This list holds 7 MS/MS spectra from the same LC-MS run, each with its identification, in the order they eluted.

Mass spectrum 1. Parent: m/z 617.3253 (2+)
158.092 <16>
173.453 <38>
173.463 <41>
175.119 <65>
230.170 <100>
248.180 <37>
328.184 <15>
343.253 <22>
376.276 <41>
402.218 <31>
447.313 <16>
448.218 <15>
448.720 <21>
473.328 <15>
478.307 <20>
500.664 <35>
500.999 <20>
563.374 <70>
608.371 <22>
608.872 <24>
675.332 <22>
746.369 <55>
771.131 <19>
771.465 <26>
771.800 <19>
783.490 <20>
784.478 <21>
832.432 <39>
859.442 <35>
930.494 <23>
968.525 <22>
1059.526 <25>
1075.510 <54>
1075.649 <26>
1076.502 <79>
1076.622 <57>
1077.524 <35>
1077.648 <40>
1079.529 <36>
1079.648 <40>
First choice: (tmt)-GDLC(cam)ALAER
Reliability: 99%
From protein: Biogenesis of lysosome-related organelles complex 1 subunit 3 (BLOC1S3, Q6QNY0); Protein positions: 165-173; Taxon: Homo sapiens
Peak assignments: 175.12 y1 | 832.43 y7 | 402.22 b2 | 675.33 b4 | 746.37 b5 | 930.49 b7 | 1059.53 b8 | 158.09 y1-NH3 | 230.17 intact tag

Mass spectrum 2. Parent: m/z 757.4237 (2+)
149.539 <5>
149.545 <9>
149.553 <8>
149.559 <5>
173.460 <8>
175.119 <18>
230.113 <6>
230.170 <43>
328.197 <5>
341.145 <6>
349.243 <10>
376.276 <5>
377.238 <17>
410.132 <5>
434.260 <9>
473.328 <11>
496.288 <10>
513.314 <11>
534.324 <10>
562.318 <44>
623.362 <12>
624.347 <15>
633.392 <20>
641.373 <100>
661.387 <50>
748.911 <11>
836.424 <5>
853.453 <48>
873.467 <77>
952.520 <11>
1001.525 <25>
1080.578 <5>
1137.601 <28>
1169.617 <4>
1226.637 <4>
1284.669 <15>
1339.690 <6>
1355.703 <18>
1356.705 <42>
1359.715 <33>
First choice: (tmt)-FGQVPDQPAGLR
Reliability: 99%
From protein: Guanine nucleotide-exchange factor SEC12 (PREB, Q9HCU5); Protein positions: 252-263; Taxon: Homo sapiens
Peak assignments: 175.12 y1 | 513.31 y5 | 641.37 y6 | 853.45 y8 | 952.52 y9 | 1080.58 y10 | 1137.60 y11 | 377.24 b1 | 434.26 b2 | 562.32 b3 | 661.39 b4 | 873.47 b6 | 1001.53 b7 | 1169.62 b9 | 1226.64 b10 | 328.20 y3-NH3 | 496.29 y5-NH3 | 624.35 y6-NH3 | 836.42 y8-NH3 | 349.24 a1 | 534.32 a3 | 633.39 a4 | 748.91 precursor-NH3++ | 341.15 PDQ internal | 230.17 intact tag

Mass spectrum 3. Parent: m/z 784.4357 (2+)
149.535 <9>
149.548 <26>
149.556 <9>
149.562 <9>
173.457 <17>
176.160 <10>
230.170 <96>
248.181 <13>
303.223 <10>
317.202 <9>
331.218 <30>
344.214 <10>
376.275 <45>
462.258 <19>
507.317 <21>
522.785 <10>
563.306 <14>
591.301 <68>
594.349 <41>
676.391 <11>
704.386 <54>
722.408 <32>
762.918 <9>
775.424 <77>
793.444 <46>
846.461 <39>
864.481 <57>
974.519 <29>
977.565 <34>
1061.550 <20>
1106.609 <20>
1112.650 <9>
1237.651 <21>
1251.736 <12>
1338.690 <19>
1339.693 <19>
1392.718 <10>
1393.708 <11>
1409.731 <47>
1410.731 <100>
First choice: (tmt)-TMELAAQSMK(tmt)
Reliability: 99%
From protein: Charged multivesicular body protein 4a (CHMP4A, Q9BY43); Protein positions: 105-114; Taxon: Homo sapiens
Peak assignments: 376.28 y1 | 507.32 y2 | 594.35 y3 | 722.41 y4 | 793.44 y5 | 864.48 y6 | 977.57 y7 | 1106.61 y8 | 1237.65 y9 | 331.22 b1 | 462.26 b2 | 591.30 b3 | 704.39 b4 | 775.42 b5 | 846.46 b6 | 974.52 b7 | 1061.55 b8 | 303.22 a1 | 563.31 a3 | 676.39 a4 | 230.17 intact tag

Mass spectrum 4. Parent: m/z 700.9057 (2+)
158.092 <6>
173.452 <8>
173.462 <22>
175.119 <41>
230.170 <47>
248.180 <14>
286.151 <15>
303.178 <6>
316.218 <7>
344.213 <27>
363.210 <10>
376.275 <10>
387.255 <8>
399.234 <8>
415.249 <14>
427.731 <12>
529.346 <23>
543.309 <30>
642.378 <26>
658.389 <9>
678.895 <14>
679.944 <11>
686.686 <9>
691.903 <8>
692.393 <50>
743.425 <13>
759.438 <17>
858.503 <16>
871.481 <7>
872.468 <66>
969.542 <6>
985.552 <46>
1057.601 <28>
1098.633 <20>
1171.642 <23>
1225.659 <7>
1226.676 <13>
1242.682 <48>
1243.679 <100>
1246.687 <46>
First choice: (tmt)-NAQVTELLQR
Reliability: 99%
From protein: Signal transducer and activator of transcription 2 (STAT2, P52630); Protein positions: 301-310; Taxon: Homo sapiens
Peak assignments: 175.12 y1 | 303.18 y2 | 529.35 y4 | 658.39 y5 | 759.44 y6 | 858.50 y7 | 1057.60 y9 | 344.21 b1 | 415.25 b2 | 543.31 b3 | 642.38 b4 | 743.43 b5 | 872.47 b6 | 985.55 b7 | 1098.63 b8 | 158.09 y1-NH3 | 286.15 y2-NH3 | 399.23 y3-NH3 | 969.54 y8-NH3 | 316.22 a1 | 387.26 a2 | 691.90 precursor-H2O++ | 692.39 precursor-NH3++ | 230.17 intact tag

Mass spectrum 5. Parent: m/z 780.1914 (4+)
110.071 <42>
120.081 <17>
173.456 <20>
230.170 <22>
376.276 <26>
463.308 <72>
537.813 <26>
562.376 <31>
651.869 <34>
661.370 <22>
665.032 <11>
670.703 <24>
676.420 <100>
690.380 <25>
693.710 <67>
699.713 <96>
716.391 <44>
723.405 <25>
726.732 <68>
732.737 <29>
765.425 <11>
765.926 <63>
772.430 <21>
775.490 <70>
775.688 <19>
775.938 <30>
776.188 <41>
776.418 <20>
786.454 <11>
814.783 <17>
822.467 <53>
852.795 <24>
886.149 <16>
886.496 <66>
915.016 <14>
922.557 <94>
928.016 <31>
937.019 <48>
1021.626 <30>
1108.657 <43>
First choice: (tmt)-SGVEK(tmt)DLDEVLQTHSVFVNVSK(tmt)
Reliability: 99%
From protein: Ribosome maturation protein SBDS (SBDS, Q9Y3A5); Protein positions: 41-62; Taxon: Homo sapiens
Peak assignments: 376.28 y1 | 463.31 y2 | 562.38 y3 | 676.42 y4 | 775.49 y5 | 922.56 y6 | 1021.63 y7 | 1108.66 y8 | 537.81 b6++ | 651.87 b8++ | 716.39 b9++ | 765.93 b10++ | 822.47 b11++ | 886.50 b12++ | 937.02 b13++ | 670.70 b14+++ | 699.71 b15+++ | 732.74 b16+++ | 814.78 b18+++ | 852.80 b19+++ | 928.02 b13-H2O++ | 775.69 precursor-H2O++++ | 775.94 precursor-NH3++++ | 110.07 immonium H | 120.08 immonium F | 230.17 intact tag | 776.19 precursor-NH3++++ 13C

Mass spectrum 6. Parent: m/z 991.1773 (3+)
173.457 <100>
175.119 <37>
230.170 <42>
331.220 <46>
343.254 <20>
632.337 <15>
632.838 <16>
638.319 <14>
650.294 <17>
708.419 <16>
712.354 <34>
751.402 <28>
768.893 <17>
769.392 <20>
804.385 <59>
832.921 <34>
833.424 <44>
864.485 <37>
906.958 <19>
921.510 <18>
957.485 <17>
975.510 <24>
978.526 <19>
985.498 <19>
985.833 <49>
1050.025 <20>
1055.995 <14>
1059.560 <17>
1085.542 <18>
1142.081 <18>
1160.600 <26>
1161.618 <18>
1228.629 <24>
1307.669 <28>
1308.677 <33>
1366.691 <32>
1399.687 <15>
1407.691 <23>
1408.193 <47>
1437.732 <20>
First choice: (tmt)-EGMTK(tmt)EEC(cam)LQFTANALALAMER
Reliability: 90%
From protein: Proteasome subunit beta type-6 (PSMB6, P28072); Protein positions: 179-200; Taxon: Homo sapiens
Peak assignments: 175.12 y1 | 1059.56 y10 | 1160.60 y11 | 1307.67 y12 | 632.34 b7++ | 712.35 b8++ | 768.89 b9++ | 832.92 b10++ | 331.22 a1 | 985.50 precursor-NH3+++ | 230.17 intact tag | 632.84 b7++ 13C | 769.39 b9++ 13C | 833.42 b10++ 13C | 985.83 precursor-NH3+++ 13C | 1308.68 y12 13C

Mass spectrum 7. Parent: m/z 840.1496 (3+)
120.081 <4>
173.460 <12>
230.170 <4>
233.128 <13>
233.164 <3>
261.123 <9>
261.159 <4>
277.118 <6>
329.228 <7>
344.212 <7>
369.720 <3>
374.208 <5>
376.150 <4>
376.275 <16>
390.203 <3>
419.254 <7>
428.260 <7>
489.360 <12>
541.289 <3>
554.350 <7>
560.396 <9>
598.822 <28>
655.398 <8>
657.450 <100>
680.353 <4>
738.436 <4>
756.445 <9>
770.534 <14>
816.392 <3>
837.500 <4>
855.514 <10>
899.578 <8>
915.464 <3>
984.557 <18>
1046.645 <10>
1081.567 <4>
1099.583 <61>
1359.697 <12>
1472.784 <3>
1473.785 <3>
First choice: (tmt)-NPLTTVEDPYLFELPALK(tmt)
Reliability: 99%
From protein: Leucine-rich repeat-containing protein 37B (LRRC37B, Q96QE4); Protein positions: 664-681; Taxon: Homo sapiens
Peak assignments: 376.28 y1 | 489.36 y2 | 560.40 y3 | 657.45 y4 | 329.23 y4++ | 770.53 y5 | 899.58 y6 | 1046.65 y7 | 344.21 b1 | 554.35 b3 | 655.40 b4 | 756.45 b5 | 855.51 b6 | 984.56 b7 | 1099.58 b8 | 1359.70 b10 | 1472.78 b11 | 738.44 b5-H2O | 837.50 b6-H2O | 1081.57 b8-H2O | 233.13 PY-CO internal | 233.16 LF-CO internal | 261.12 PY internal | 261.16 LF internal | 277.12 FE internal | 374.21 PYL internal | 376.15 DPY internal | 390.20 LFE internal | 120.08 immonium F | 230.17 intact tag | 1473.79 b11 13C

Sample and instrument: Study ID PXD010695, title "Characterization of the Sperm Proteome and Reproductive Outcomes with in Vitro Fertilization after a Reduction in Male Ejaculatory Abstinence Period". This sample is of Homo sapiens origin. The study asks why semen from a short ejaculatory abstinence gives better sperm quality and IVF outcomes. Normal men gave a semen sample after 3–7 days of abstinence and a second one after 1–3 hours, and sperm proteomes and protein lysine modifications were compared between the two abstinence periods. Sperm proteins digested with trypsin; label-free LC-MS/MS proteomics and analysis of lysine modifications (trimethyl, butyryl, propionyl, malonyl). Sample conditions: material: sperm from semen; clinical group: normal. Proteolytic enzyme: trypsin. Data were collected with HCD fragmentation on Orbitrap Fusion.